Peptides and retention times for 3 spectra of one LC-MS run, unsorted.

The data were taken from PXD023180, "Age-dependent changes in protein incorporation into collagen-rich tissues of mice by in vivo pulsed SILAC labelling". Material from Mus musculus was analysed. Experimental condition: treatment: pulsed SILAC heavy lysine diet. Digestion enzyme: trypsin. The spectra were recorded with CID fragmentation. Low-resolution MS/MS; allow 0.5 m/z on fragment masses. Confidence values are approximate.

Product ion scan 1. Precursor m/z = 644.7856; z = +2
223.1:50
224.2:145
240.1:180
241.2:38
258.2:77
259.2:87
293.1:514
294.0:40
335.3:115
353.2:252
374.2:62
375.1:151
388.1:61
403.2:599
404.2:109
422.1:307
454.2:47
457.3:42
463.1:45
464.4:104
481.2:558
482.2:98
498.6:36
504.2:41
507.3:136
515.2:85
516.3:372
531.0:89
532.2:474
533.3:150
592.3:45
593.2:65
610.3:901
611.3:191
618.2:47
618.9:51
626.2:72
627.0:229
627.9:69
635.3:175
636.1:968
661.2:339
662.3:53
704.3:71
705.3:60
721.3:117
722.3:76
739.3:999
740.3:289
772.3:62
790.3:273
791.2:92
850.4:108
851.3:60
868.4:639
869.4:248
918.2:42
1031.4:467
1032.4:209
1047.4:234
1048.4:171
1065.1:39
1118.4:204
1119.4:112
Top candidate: EQYEEEQEAK(+6) [high]
Peak labels: y2 224.2, b2-H2O 240.1, b2 258.2, y3-H2O 335.3, y3 353.2, b3-H2O 403.2, y4 481.2, y4 M+1 482.2, y8-H2O++ 507.3, y8++ 516.3, b4-H2O 532.2, y5-H2O 592.3, y5-NH3 593.2, y5 610.3, y5 M+1 611.3, precursor-H2O++ 636.1, b5-H2O 661.2, y6-H2O 721.3, y6 739.3, y6 M+1 740.3, b6-H2O 790.3, y7-H2O 850.4, y7 868.4, y7 M+1 869.4, y8 1031.4, y8 M+1 1032.4, b8-H2O 1047.4, b9-H2O 1118.4
tR = 23.0 min

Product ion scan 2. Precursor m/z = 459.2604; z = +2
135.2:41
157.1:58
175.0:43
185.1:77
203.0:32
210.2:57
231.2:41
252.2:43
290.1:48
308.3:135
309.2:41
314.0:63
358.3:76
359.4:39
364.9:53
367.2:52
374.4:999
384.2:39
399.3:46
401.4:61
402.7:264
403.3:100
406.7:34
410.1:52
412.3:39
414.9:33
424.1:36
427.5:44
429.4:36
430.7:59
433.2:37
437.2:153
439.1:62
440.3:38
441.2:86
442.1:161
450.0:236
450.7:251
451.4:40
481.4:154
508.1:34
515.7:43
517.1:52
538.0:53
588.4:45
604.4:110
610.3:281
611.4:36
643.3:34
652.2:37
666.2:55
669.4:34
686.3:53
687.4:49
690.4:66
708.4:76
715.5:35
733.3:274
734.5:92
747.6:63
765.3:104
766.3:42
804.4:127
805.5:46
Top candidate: LGHEATVGK(+6) [high]
Peak labels: y2 210.2, b3-H2O 290.1, b3 308.3, y7++ 374.4, y8++ 402.7, b4 437.2, precursor-H2O++ 450.0, y5 481.4, y6 610.3, y6 M+1 611.4, b7-H2O 690.4, b7 708.4, b8 765.3, b8 M+1 766.3, y8 804.4, y8 M+1 805.5
tR = 20.9 min

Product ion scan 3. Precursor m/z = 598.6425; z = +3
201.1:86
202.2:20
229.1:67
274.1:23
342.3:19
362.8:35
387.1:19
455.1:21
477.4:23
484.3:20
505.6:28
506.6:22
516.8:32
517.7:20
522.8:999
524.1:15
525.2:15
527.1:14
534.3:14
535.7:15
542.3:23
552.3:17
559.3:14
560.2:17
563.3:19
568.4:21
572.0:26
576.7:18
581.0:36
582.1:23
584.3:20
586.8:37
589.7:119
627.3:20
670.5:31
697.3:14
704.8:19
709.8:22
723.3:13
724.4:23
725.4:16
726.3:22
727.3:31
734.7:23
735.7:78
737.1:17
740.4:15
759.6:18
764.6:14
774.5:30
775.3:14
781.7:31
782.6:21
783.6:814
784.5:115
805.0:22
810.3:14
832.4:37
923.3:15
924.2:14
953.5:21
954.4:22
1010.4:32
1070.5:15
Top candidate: DLPETLNELHLDHNK(+6) [fairly high]
Peak labels: a2 201.1, b2 229.1, b4 455.1, y13+++ 522.8, y11++ 670.5, y13++ 783.6
tR = 46.3 min